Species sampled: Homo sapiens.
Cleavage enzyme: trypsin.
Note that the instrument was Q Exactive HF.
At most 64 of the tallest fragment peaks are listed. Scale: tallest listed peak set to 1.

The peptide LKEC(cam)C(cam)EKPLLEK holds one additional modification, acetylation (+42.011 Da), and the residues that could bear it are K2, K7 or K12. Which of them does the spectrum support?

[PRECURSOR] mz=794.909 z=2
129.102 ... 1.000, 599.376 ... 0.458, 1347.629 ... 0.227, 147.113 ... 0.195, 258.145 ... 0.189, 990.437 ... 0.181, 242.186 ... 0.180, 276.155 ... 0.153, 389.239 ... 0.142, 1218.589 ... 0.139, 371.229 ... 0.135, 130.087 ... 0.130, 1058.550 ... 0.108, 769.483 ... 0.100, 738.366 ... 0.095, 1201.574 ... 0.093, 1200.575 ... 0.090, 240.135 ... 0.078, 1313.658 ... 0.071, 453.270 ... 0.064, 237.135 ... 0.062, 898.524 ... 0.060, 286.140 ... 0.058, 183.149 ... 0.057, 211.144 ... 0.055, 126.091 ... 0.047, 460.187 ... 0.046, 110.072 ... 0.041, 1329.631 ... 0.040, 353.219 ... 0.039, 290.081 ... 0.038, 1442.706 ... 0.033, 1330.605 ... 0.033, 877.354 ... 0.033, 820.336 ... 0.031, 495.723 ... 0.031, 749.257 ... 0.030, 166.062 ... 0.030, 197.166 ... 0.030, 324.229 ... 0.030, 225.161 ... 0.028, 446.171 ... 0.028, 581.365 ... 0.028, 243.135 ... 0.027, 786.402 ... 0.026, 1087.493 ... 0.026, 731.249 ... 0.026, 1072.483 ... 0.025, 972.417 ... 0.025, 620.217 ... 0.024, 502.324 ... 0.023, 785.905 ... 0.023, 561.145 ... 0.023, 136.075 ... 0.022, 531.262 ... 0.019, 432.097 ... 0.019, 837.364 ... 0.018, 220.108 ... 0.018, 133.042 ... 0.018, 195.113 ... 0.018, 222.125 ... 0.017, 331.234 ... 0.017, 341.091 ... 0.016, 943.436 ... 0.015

With the modification on K7 there is a fit to b2 at 242.186, y9 at 1218.589 and y10 at 1347.629; with it on K2 there is not. What is seen for y1 at 147.113, y5 at 599.376 and b7 at 990.437 fits K7 and does not fit K12. With the modification at K7, the peptide reads LKEC(cam)C(cam)EK(ac)PLLEK.

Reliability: strong
Fragment matches:
- 126.091: imm K(ac)-NH3
- 129.102: y1-H2O
- 130.087: y1-NH3
- 133.042: imm C(cam)
- 147.113: y1
- 183.149: int. PL-CO
- 211.144: int. PL
- 225.161: b2-NH3
- 242.186: b2
- 243.135: int. LE
- 258.145: y2-H2O
- 276.155: y2
- 290.081: int. EC(cam)
- 324.229: int. PLL
- 353.219: b3-H2O
- 371.229: b3
- 389.239: y3
- 453.270: int. PLLE
- 460.187: int. C(cam)EK(ac)
- 495.723: b7²⁺
- 502.324: y4
- 531.262: b4
- 581.365: y5-H2O
- 599.376: y5
- 620.217: int. C(cam)C(cam)EK(ac)
- 738.366: y11²⁺
- 769.483: y6
- 785.905: precursor-H2O²⁺
- 786.402: precursor-H2O²⁺+i
- 820.336: b6
- 898.524: y7
- 990.437: b7
- 1058.550: y8
- 1087.493: b8
- 1200.575: b9
- 1201.574: b9+i
- 1218.589: y9
- 1313.658: b10
- 1330.605: y10-NH3
- 1347.629: y10
- 1442.706: b11